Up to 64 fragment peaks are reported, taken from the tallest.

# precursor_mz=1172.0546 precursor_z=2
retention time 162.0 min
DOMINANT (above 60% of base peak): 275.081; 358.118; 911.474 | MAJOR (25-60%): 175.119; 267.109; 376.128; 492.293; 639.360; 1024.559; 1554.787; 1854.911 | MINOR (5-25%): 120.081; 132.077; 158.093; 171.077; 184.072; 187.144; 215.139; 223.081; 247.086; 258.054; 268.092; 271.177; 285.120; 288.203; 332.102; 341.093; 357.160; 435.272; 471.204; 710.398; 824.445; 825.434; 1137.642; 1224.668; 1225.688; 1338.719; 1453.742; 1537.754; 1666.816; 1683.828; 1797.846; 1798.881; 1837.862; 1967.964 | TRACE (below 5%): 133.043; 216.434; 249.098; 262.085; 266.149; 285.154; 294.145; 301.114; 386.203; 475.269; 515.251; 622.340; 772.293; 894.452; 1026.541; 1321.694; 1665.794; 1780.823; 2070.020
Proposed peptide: NC(cam)TLGNETDNSLISNAFGFLR
Chance of being right: 99%
Other candidates: none
Modifications: carbamidomethylation on C2
Calculated monoisotopic mass: 2342.0961 Da
Intensity explained: 80%
Cleavages seen: 18 of 20
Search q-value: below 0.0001
Protein: Agmatinase (speB, B4F1A3)
Location: 3-23
Measured neutral mass: 2342.095 Da
Assignments: y1 = 175.119 | y2 = 288.203 | y3 = 435.272 | y4 = 492.293 | y5 = 639.360 | y6 = 710.398 | y7 = 824.445 | y8 = 911.474 | y9 = 1024.559 | y10 = 1137.642 | y11 = 1224.668 | y12 = 1338.719 | y13 = 1453.742 | y14 = 1554.787 | y15 = 1683.828 | y17 = 1854.911 | b2 = 275.081 | b3 = 376.128 | y1-NH3 = 158.093 | y2-NH3 = 271.177 | y4-NH3 = 475.269 | y5-NH3 = 622.340 | y8-NH3 = 894.452 | y12-NH3 = 1321.694 | y14-NH3 = 1537.754 | y15-NH3 = 1666.816 | y17-NH3 = 1837.862 | b2-NH3 = 258.054 | b3-H2O = 358.118 | b4-H2O = 471.204 | b7-NH3 = 772.293 | a2 = 247.086 | internal TL-CO = 187.144 | internal TL = 215.139 | internal C(cam)T = 262.085 | internal LGN = 285.154 | internal GNE = 301.114 | internal TLGN = 386.203 | imm(F) = 120.081 | imm(C(cam)) = 133.043

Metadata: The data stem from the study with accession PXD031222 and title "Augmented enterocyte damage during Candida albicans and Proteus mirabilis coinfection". Species listed for the study: Candida albicans and Proteus mirabilis HI4320. Experimental condition: strain: HI4320; medium: KBM cell culture medium; treatment: none (unconditioned medium); time: 5 h. The protease here was trypsin. The instrument was Q Exactive HF.